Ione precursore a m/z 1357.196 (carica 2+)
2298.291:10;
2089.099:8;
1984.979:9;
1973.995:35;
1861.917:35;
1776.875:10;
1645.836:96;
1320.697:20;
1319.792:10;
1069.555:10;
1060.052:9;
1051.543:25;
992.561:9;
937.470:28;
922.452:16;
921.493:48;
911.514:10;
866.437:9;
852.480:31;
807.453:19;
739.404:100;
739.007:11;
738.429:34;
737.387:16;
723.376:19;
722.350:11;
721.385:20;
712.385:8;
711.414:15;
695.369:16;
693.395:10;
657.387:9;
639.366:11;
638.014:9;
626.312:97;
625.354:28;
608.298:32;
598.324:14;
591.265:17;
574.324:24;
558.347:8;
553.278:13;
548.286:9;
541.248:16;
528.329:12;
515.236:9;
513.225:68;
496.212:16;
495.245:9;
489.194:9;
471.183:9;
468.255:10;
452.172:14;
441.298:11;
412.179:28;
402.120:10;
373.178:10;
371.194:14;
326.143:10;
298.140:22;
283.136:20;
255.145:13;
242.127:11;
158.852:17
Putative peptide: NPAETLLLSEPLDGDLLGQYSQLAR
Conf.: 90%
Modifications: none
Theoretical neutral mass: 2712.3970 Da
Explained intensity: 53%
Cleavages seen: 10 of 24
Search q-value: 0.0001
Protein: Deaminated glutathione amidase (Nit1, Q7TQ94)
Precursor neutral mass: 2712.377 Da
Order taken from the database: N1-A3, S9-E10, P11-D13, G14-Q19, S21-R25
Annotation:
ion	m/z
a3	255.15
b3	283.14
b4	412.18
b5	513.23
y5	574.32
b6-H2O	608.30
int. PAETLL	625.35
b6	626.31
b7-H2O	721.39
y6	737.39
b7	739.40
b8	852.48
b9-H2O	921.49
y17-H2O 2+	922.45
y12	1320.70
y15	1645.84
y17	1861.92

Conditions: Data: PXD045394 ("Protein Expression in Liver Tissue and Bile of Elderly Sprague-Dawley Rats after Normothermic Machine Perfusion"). The biological source of the sample is Rattus norvegicus. The study asks how donor age affects liver graft quality during normothermic ex vivo machine perfusion. Livers from 3- and 12-month-old rats were either perfused for 6 hours at 37 °C or kept in static cold storage as reference (6 per group). Liver tissue and bile after perfusion were analysed by label-free proteomics. Liver tissue homogenized and lyophilized; bile after 6 h perfusion; FASP digestion and desalting; nanoHPLC (UltiMate 3000) coupled to ESI-QTOF Impact II; ProteinScape label-free quantification, emPAI for bile. Sample details: strain: Sprague-Dawley; material: liver tissue. Protein cleavage by trypsin. Spectrometer: impact II.